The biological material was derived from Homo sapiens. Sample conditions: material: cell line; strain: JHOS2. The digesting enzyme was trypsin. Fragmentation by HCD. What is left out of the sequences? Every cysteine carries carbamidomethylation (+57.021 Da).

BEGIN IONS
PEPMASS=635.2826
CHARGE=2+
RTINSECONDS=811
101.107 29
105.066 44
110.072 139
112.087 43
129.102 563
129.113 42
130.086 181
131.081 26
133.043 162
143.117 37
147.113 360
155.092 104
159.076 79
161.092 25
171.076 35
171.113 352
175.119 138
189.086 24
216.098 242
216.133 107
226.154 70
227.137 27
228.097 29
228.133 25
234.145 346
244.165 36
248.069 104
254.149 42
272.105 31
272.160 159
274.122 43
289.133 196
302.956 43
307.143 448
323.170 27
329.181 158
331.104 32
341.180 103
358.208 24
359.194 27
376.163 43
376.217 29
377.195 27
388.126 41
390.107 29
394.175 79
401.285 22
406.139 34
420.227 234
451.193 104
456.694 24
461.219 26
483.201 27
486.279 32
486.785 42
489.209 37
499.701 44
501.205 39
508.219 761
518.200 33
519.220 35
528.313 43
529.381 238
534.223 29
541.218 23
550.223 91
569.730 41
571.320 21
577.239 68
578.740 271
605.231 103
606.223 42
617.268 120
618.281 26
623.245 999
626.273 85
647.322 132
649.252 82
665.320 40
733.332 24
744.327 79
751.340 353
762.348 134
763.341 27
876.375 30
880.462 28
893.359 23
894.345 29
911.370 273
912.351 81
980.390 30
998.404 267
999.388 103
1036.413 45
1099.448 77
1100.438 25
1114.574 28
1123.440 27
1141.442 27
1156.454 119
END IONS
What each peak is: 147.113 y1 +K; 234.145 y2 +S; 394.175 y3 +C; 451.193 y4 +G; 508.219 y5 +G; 623.245 y6 +N[Deamidated]; 751.340 y7 +K; 911.370 y8 +C; 998.404 y9 +S; 499.701 y9++; 1099.448 y10 +T; 550.223 y10++; 1156.454 y11 +G; 578.740 y11++; 171.113 b2 +IG; 272.160 b3 +T; 359.194 b4 +S; 519.220 b5 +C; 647.322 b6 +K; 762.348 b7 +N[Deamidated]; 876.375 b9 +GG; 1036.413 b10 +C; 1123.440 b11 +S; 129.102 y1-H2O; 130.086 y1-NH3; 216.133 y2-H2O; 376.163 y3-H2O; 605.231 y6-H2O; 606.223 y6-NH3; 733.332 y7-H2O; 893.359 y8-H2O; 894.345 y8-NH3; 980.390 y9-H2O; 541.218 y10-H2O++; 569.730 y11-H2O++; 254.149 b3-H2O; 341.180 b4-H2O; 501.205 b5-H2O; 744.327 b7-H2O; 143.117 a2; 244.165 a3; 626.273 prec-H2O++; 131.081 internal GT-CO; 159.076 internal GT; 161.092 internal TS-CO; 171.076 internal TS-H2O; 189.086 internal TS; 248.069 internal SC; 289.133 internal CK; 390.107 internal N[Deamidated]GGC; 406.139 internal GTSC; 101.107 imm(K); 133.043 imm(C(cam))
Putative IDs:
- IGTSCKN[Deamidated]GGCSK, 99%
Modifications: deamidation on N7
Protein's organism: Homo sapiens